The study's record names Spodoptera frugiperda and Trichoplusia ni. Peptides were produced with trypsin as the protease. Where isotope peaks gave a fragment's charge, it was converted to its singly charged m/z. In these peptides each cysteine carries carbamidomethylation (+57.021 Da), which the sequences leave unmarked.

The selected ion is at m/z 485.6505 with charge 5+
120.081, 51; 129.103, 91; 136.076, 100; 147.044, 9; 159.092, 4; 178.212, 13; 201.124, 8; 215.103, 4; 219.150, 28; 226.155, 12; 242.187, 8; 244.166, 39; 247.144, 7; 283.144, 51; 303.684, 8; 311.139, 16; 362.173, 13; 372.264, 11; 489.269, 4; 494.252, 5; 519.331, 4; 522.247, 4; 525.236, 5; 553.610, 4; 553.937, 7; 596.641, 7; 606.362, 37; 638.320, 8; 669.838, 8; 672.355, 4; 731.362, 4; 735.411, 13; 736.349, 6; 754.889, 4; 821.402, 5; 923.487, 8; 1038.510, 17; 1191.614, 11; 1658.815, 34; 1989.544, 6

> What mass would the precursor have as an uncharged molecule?
2423.216 Da, which is the difference m/z − 1.00728 multiplied by 5.

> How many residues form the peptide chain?
It contains 20 residues.

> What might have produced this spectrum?
YFVDLKPTWHVDSTESFKPK (99%)

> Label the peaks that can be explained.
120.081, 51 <immonium F>; 129.103, 91 <y1-H2O>; 136.076, 100 <immonium Y>; 147.044, 9 <unassigned>; 159.092, 4 <immonium W>; 178.212, 13 <unassigned>; 201.124, 8 <unassigned>; 215.103, 4 <int(VD)>; 219.150, 28 <int(FV-CO)>; 226.155, 12 <y2-H2O>; 242.187, 8 <int(LK)>; 244.166, 39 <y2>; 247.144, 7 <int(FV)>; 283.144, 51 <a2>; 303.684, 8 <y5^2>; 311.139, 16 <b2>; 362.173, 13 <int(FVD)>; 372.264, 11 <y3>; 489.269, 4 <unassigned>; 494.252, 5 <unassigned>; 519.331, 4 <y4>; 522.247, 4 <int(PTWH)>; 525.236, 5 <b4>; 553.610, 4 <y14^3>; 553.937, 7 <unassigned>; 596.641, 7 <unassigned>; 606.362, 37 <y5>; 638.320, 8 <b5>; 669.838, 8 <unassigned>; 672.355, 4 <y17^3>; 731.362, 4 <unassigned>; 735.411, 13 <y6>; 736.349, 6 <unassigned>; 754.889, 4 <unassigned>; 821.402, 5 <y14-NH3^2>; 923.487, 8 <y8>; 1038.510, 17 <y9>; 1191.614, 11 <unassigned>; 1658.815, 34 <y14>; 1989.544, 6 <unassigned>

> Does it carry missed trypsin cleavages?
No missed cleavages.